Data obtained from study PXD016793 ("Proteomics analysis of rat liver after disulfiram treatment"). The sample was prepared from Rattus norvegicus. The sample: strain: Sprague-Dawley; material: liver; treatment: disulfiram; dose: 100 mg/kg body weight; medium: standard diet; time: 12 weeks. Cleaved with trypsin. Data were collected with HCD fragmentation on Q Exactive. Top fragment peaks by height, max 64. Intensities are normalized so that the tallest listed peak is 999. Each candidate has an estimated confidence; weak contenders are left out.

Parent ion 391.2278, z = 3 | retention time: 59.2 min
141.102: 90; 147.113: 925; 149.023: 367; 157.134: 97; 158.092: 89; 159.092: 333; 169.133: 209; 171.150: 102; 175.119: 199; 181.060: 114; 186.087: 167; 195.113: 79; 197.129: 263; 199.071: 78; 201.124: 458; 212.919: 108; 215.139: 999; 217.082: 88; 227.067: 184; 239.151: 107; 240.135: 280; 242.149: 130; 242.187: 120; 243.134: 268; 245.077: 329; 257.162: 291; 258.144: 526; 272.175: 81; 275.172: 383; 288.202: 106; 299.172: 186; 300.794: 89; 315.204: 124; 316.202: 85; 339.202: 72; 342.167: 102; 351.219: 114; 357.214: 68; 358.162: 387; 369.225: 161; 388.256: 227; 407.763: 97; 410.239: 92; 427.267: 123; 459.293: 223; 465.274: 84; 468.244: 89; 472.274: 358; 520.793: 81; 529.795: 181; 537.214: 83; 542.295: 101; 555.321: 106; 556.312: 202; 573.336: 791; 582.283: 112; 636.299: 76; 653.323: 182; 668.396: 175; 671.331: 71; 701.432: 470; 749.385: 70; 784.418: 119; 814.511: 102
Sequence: LEDLKNALQK
P(correct): 0.99
Other possibilities: none
Modified residues: none; Formula: C51H90N14O17; Monoisotopic mass: 1170.6608 Da; Error: +0.6 ppm
Peak annotations:
215.139 → a2
147.113 → y1
573.336 → y5
258.144 → y2-NH3
701.432 → y6
358.162 → b3
275.172 → y2
245.077 → int. ED
257.162 → y2-H2O
243.134 → b2
388.256 → y3
459.293 → y4
556.312 → y5-NH3
299.172 → int. NAL
227.067 → int. ED-H2O
529.795 → y9 2+
186.087 → int. NA
242.149 → int. LQ
427.267 → int. LKNA
242.187 → int. LK
784.418 → b7
351.219 → y6 2+
814.511 → y7
407.763 → y7 2+
158.092 → int. NA-CO
217.082 → int. ED-CO
465.274 → y8 2+
272.175 → y7 3+
520.793 → y9-H2O 2+
357.214 → int. DLK